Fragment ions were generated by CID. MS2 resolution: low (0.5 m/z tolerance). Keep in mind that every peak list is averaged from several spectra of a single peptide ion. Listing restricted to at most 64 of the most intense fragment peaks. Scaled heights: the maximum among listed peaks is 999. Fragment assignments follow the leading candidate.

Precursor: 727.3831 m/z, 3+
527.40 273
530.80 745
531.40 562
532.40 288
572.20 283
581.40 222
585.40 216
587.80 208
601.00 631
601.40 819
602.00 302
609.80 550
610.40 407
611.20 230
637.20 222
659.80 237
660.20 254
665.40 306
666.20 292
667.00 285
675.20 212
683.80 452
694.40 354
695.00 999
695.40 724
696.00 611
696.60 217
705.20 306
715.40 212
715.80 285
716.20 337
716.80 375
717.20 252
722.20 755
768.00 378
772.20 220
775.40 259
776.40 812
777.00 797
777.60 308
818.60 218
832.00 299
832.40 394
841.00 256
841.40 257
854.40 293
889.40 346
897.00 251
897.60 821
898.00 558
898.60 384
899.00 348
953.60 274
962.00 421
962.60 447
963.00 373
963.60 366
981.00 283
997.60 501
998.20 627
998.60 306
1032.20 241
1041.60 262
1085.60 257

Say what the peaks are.
527.40 is y5, 530.80 is y10²⁺, 581.40 is y11²⁺, 695.00 is y14²⁺, 775.40 is b7-NH3, 776.40 is y15²⁺, 818.60 is b16-H2O²⁺, 897.60 is y17²⁺, 962.00 is y18²⁺, 997.60 is y19²⁺

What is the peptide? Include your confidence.
VSAENQYGIGTPAEHVPIVAK
Probability correct: 99%

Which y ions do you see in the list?
y5, y10, y11, y14, y15, y17, y18 and y19.